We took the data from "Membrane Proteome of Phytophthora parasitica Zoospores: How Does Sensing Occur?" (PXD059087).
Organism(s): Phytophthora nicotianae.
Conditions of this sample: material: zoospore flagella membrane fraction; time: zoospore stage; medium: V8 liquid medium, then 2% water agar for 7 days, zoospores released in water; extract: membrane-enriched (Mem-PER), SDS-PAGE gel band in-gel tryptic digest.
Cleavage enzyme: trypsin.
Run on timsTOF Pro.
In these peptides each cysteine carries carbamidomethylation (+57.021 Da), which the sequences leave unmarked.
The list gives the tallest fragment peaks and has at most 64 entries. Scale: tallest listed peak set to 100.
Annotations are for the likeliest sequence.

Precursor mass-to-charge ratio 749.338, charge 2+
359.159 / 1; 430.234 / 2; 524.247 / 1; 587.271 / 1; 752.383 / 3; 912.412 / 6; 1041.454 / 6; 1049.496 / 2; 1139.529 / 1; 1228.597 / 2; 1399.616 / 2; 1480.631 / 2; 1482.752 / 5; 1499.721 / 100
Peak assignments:
y4	524.25
y9	1139.53
b4	359.16
b6 +VE	587.27
ID: VGDSVECQVDYAR (confidence 90%)
Modifications: only the fixed ones
Calculated monoisotopic mass: 1496.6566 Da
Intensity explained: 4%
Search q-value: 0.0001
Neutral mass: 1496.661 Da
Stretches of unproven order: V1-S4, V5-E6, C7-V9, D10-R13